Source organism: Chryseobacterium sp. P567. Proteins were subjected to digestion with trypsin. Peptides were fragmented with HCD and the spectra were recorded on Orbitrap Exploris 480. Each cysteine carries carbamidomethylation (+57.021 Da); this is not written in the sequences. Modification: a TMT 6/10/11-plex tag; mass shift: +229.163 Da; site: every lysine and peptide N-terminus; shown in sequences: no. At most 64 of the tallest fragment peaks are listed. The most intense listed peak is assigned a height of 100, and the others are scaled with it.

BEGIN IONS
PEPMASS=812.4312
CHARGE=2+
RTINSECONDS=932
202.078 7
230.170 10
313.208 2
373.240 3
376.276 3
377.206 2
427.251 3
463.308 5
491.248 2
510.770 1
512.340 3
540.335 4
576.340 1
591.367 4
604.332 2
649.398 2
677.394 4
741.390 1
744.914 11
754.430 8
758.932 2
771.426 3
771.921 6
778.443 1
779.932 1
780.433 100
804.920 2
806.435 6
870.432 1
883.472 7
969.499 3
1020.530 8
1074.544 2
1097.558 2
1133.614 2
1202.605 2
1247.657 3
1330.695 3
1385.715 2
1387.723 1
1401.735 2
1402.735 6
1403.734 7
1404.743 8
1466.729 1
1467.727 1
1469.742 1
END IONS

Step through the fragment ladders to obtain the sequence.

The uncharged mass of the precursor at m/z 812.4312 (2+) is 1622.848 Da.

The y ions, taken from the C-terminus, build up from water plus a proton (19.018):
y1 376.276: +357.258 = K(+229.16)
y2 463.308: +87.032 = S
y3 591.367: +128.059 = Q
y4 754.430: +163.063 = Y
y5 883.472: +129.042 = E
y6 1020.530: +137.058 = H
y7 1133.614: +113.084 = L/I
y8 1247.657: +114.043 = N
Final y -> MH+: 376.20 = M(+15.99) with the terminal +229.16

The b ions, taken from the N-terminus, build up from a proton (1.007):
b1 377.206: +376.199 = M(+15.99) with the terminal +229.16
b2 491.248: +114.042 = N
b3 604.332: +113.084 = L/I
b4 741.390: +137.058 = H
b5 870.432: +129.042 = E

Record: peptide M[Oxidation]NLHEYQSK, matched; mass 1622.849 Da, calculated. The masses do not tell L from I, so that choice is not read from the ladders.

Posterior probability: 99%
Labelled peaks: {"230.170": "intact tag", "376.276": "y1", "377.206": "b1", "427.251": "b2-CH4SO", "463.308": "y2", "491.248": "b2", "510.770": "y6(2+)", "540.335": "b3-CH4SO", "576.340": "a3", "591.367": "y3", "604.332": "b3", "677.394": "b4-CH4SO", "741.390": "b4", "754.430": "y4", "780.433": "prec-CH4SO(2+)", "806.435": "b5-CH4SO", "870.432": "b5", "883.472": "y5", "969.499": "b6-CH4SO", "1020.530": "y6", "1097.558": "b7-CH4SO", "1133.614": "y7", "1247.657": "y8"}